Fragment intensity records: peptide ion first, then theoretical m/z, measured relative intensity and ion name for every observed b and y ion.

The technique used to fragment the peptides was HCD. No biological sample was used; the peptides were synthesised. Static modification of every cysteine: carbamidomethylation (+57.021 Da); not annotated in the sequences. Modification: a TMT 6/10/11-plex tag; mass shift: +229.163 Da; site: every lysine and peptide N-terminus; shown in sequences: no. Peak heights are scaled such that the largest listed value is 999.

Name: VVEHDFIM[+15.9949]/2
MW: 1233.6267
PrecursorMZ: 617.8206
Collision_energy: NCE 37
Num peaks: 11
166.053 100 y1
279.137 50 y2
329.239 50 b1
347.708 200 b4(2+)
405.221 999 b5(2+)
428.307 70 b2
478.756 90 b6(2+)
557.350 320 b3
694.409 40 b4
809.435 160 b5
956.504 30 b6

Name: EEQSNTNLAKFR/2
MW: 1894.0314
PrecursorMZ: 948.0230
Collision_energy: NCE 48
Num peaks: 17
175.119 529 y1
322.187 120 y2
359.213 999 b1
488.255 589 b2
616.314 290 b3
679.445 60 y3
703.346 110 b4
750.482 70 y4
817.389 120 b5
863.566 40 y5
918.437 50 b6
977.609 40 y6
1032.479 120 b7
1078.657 30 y7
1145.564 30 b8
1216.601 20 b9
1279.732 20 y9

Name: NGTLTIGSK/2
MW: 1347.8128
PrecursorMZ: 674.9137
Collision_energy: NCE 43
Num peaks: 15
344.213 519 b1
376.276 679 y1
401.235 390 b2
463.308 290 y2
502.282 779 b3
520.329 999 y3
615.366 569 b4
633.413 380 y4
716.414 619 b5
734.461 320 y5
829.498 160 b6
847.545 120 y6
886.520 90 b7
973.552 60 b8
1005.614 90 y8

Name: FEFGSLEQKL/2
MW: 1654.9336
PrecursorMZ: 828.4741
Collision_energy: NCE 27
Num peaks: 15
377.239 470 b1
489.360 210 y2
506.281 669 b2
617.418 470 y3
653.350 320 b3
710.371 120 b4
746.461 220 y4
762.927 999 b9(2+)
797.403 90 b5
859.545 150 y5
946.577 130 y6
1003.599 250 y7
1039.530 260 b7
1150.667 330 y8
1167.588 100 b8